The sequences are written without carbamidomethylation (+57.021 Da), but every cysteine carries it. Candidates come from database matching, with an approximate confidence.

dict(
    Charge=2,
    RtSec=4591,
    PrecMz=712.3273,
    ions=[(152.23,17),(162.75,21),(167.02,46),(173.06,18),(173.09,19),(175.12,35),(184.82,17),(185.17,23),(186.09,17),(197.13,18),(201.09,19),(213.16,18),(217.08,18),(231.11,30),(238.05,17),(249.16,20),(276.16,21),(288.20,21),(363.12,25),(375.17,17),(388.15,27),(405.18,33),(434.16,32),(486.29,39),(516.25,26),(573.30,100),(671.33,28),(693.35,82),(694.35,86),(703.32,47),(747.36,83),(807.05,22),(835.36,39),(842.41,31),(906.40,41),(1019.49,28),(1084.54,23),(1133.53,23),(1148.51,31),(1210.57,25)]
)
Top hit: QFELAM[Oxidation]DPETAR (very high, 99%)
Elemental formula: C60H94N16O22S
Matched intensity: 30%
Backbone bonds with an ion: 6 of 11
Taxon: Aquifex aeolicus
Observed mass: 1422.640 Da
Ion assignments: 175.12: y1, 388.15: b3-17, 405.18: b3, 573.30: y5, 703.32: p-18^2, 835.36: y7, 906.40: y8, 1019.49: y9, 1148.51: y10

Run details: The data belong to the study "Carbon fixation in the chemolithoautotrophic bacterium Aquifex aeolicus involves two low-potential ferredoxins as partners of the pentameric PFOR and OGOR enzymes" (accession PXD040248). The sample originates from Aquifex aeolicus. Sample conditions: strain: VF5; material: cells; medium: SME mineral medium with thiosulfate under H2/CO2; time: late exponential phase; extract: total protein extract (5% SDS), S-Trap digestion. The protease here was trypsin. Recorded with HCD fragmentation (instrument: Q Exactive).